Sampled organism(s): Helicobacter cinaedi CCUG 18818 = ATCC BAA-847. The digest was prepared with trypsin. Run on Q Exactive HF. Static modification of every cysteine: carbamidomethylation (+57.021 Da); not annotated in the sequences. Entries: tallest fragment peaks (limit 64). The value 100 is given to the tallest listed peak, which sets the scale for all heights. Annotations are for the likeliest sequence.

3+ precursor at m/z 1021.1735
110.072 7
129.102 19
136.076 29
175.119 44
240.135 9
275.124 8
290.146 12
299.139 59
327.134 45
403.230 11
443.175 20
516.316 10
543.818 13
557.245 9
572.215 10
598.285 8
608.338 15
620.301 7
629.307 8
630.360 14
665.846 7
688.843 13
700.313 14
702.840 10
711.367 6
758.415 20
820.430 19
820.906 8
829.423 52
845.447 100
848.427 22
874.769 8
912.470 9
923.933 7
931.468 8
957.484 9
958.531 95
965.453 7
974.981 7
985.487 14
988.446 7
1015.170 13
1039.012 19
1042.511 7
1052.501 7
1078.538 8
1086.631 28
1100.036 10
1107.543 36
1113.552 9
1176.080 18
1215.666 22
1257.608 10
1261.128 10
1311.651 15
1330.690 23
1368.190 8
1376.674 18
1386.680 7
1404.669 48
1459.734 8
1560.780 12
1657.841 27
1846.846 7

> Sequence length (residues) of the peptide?
27 amino acid residues.

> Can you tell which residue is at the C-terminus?
Arginine, i.e. R.

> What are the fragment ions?
110.072 [Imm-H], 136.076 [Imm-Y], 175.119 [y1], 275.124 [internal HH], 290.146 [y2], 299.139 [a2], 327.134 [b2], 403.230 [y3], 443.175 [internal PTED], 516.316 [y4], 543.818 [y9^2], 598.285 [b5], 608.338 [y10^2], 620.301 [b12-H2O^2], 629.307 [b12^2], 630.360 [y5], 665.846 [y11^2], 700.313 [internal PTEDEK], 702.840 [b13^2], 711.367 [b6], 758.415 [y6], 820.430 [y14-H2O^2], 820.906 [y14-NH3^2], 829.423 [y14^2], 845.447 [y7], 848.427 [b7], 874.769 [y24^3], 923.933 [b17^2], 931.468 [y16^2], 958.531 [y8], 974.981 [y17^2], 985.487 [b8], 988.446 [b18^2], 1015.170 [p-H2O^3], 1039.012 [y19^2], 1042.511 [b9], 1052.501 [b19^2], 1086.631 [y9], 1100.036 [b20-H2O^2], 1107.543 [y20^2], 1113.552 [b10], 1176.080 [y21^2], 1215.666 [y10], 1257.608 [b12], 1261.128 [y23^2], 1311.651 [y24^2], 1330.690 [y11], 1368.190 [y25^2], 1376.674 [a13], 1386.680 [b25^2], 1404.669 [b13], 1459.734 [y12], 1560.780 [y13], 1657.841 [y14], 1846.846 [b17]

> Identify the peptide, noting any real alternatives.
YYITGLHHGASGFPTEDEKLSQNLIDR (confident)